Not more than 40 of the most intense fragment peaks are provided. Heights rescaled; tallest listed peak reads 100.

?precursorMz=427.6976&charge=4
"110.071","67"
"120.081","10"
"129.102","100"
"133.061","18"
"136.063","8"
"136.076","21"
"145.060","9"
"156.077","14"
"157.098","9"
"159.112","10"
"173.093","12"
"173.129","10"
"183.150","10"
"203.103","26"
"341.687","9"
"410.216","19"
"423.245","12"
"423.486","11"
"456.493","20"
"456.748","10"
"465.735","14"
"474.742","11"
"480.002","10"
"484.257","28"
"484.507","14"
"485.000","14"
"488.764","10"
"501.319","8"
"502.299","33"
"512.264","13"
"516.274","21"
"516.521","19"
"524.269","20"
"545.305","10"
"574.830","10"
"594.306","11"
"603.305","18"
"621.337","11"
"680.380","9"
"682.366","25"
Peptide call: DQDGSGTVEHHELRQ, 90%
Elemental formula: C68H106N24O28
Calculated mass: 1706.7608 Da
Error: +0.3 ppm
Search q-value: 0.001
From protein: Grancalcin (GCA, P28676)
Order not shown by the fragments: D1-S5, G6-T7, E12-Q15
Explained peaks: 110.071 -> imm(H) | 341.687 -> y5++ | 410.216 -> y6++ | 465.735 -> y7-H2O++ | 474.742 -> y7++ | 524.269 -> y8++ | 545.305 -> y4 | 594.306 -> y10-H2O++ | 603.305 -> y10++ | 682.366 -> y5

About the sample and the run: The study's record names Escherichia coli and Homo sapiens. Recorded for this sample: strain: A549; material: cells. The peptides were not produced by a protease digestion step. Mass spectrometer: Orbitrap Exploris 480. Fragmentation method: HCD.